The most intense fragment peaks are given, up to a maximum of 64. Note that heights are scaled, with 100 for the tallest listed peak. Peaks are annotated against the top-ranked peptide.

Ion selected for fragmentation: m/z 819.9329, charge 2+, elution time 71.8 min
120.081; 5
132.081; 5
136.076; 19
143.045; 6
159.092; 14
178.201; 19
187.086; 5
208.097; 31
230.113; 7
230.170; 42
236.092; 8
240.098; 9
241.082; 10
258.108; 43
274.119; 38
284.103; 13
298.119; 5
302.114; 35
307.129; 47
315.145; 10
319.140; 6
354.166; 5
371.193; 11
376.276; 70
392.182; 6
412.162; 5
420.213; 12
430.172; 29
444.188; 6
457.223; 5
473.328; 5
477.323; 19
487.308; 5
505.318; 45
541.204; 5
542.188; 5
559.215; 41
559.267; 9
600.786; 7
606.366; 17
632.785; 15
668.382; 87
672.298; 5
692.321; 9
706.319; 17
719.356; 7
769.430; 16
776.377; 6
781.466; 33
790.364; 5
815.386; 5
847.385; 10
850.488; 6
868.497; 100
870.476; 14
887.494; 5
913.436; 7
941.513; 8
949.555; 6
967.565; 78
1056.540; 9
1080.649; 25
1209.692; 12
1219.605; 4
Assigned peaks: 376.276 y1; 505.318 y2; 668.382 y3; 781.466 y4; 868.497 y5; 967.565 y6; 1080.649 y7; 1209.692 y8; 302.114 b2; 430.172 b3; 559.215 b4; 672.298 b5; 487.308 y2-H2O; 850.488 y5-H2O; 949.555 y6-H2O; 284.103 b2-H2O; 412.162 b3-H2O; 541.204 b4-H2O; 542.188 b4-NH3; 274.119 a2; 230.113 internal-QE-CO; 240.098 internal-QE-H2O; 258.108 internal-QE; 315.145 internal-WQ; 371.193 internal-QEI; 444.188 internal-WQE; 136.076 imm. Y; 159.092 imm. W; 230.170 whole tag
Rank 1: DWQEIVSLYEK(+229.16) (0.99)
Mods: a TMT 6/10/11-plex tag on K11
Precursor error: +0.5 ppm
Bonds covered: 9 of 10
Organism: Mus musculus
Residues the ladder does not order: D1-W2

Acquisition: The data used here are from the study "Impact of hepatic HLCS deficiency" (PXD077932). Material from Mus musculus was analysed. Experimental condition: run type: fraction series; material: liver; genotype: Hlcs floxed; time: 24 h fasted; tmt mix: eGFP-injected control and iCre-injected Hlcs liver knockout; fraction: 14. The proteins had been digested by trypsin. Fragmentation was carried out by HCD, with Orbitrap Fusion Lumos as the instrument.